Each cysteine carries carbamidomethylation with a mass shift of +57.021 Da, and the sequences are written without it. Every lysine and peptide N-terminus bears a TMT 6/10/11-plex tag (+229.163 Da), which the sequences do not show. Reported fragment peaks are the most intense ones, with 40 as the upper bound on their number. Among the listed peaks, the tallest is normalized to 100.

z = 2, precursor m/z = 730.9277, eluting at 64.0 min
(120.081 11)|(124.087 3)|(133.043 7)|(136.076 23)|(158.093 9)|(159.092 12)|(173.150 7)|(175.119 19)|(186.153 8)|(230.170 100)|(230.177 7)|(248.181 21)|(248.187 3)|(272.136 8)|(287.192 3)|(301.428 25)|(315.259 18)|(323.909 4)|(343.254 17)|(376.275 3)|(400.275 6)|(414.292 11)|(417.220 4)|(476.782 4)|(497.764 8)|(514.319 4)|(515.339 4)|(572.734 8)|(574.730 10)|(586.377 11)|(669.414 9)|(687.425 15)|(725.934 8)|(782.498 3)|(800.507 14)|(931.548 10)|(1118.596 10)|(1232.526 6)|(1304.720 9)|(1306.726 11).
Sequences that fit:
  IATATLMLQNR, probability 0.99
Molecular formula: C60[13C]4H114N17[15N]O18S
Monoisotopic mass: 1459.8384 Da
Bond coverage: 9 of 10
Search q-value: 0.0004
Organism: Mus musculus
Precursor neutral mass: 1459.841 Da
Fragment annotation:
m/z 175.119: y_1
m/z 417.220: y_3
m/z 1118.596: y_10
m/z 343.254: b_1
m/z 414.292: b_2
m/z 515.339: b_3
m/z 586.377: b_4
m/z 687.425: b_5
m/z 800.507: b_6
m/z 931.548: b_7
m/z 158.093: y_1-17
m/z 272.136: y_2-17
m/z 669.414: b_5-18
m/z 782.498: b_6-18
m/z 315.259: a_1
m/z 230.170: cleaved tag

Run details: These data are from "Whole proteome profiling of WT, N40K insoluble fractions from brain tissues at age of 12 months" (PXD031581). The sample comes from Mus musculus. Experimental condition: run type: fraction series; material: hippocampus; time: 12 months of age; extract: RIPA-insoluble fraction (8 M urea, 2% SDS); tmt mix: wild type and N40K transgenic; fraction: 33. For digestion, trypsin was used. Fragment spectra were generated by HCD and measured on Q Exactive HF.